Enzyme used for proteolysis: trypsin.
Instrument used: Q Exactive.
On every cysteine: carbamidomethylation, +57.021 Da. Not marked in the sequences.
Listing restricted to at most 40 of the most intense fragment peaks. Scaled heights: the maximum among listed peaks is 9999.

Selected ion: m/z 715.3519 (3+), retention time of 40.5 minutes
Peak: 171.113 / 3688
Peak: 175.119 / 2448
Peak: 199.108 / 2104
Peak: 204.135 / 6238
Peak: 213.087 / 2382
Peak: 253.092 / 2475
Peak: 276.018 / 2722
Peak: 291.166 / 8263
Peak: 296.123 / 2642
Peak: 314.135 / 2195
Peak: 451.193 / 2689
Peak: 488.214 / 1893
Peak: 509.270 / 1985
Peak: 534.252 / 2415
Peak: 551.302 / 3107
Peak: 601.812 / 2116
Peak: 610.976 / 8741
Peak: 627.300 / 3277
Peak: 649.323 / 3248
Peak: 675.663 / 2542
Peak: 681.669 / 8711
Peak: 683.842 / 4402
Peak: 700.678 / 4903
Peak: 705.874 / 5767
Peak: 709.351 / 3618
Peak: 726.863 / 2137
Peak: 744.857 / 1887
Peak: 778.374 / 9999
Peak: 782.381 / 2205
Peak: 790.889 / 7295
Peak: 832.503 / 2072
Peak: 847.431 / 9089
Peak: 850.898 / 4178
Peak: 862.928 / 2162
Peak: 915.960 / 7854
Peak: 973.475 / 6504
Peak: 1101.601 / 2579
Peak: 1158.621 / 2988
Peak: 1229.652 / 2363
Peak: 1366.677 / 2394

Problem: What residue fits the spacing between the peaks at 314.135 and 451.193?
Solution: Here the gap is 137.058, a match for histidine (H) with its residue mass of 137.059.

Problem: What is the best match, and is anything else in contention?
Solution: TPDHIQFREELPFNESGK (almost certain, 99%)

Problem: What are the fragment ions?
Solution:
a2	171.113
b2	199.108
y2	204.135
internal-PD	213.087
internal-DH	253.092
y3	291.166
b3-18	296.123
b3	314.135
b4	451.193
internal-PFNE	488.214
y5	534.252
y15^3	610.976
b10^2	627.300
y16^3	649.323
y17^3	681.669
b11^2	683.842
prec-18^3	709.351
y12^2	726.863
y7	778.374
y13-17^2	782.381
y13^2	790.889
y14^2	847.431
b14^2	862.928
y15^2	915.960
y16^2	973.475
b11	1366.677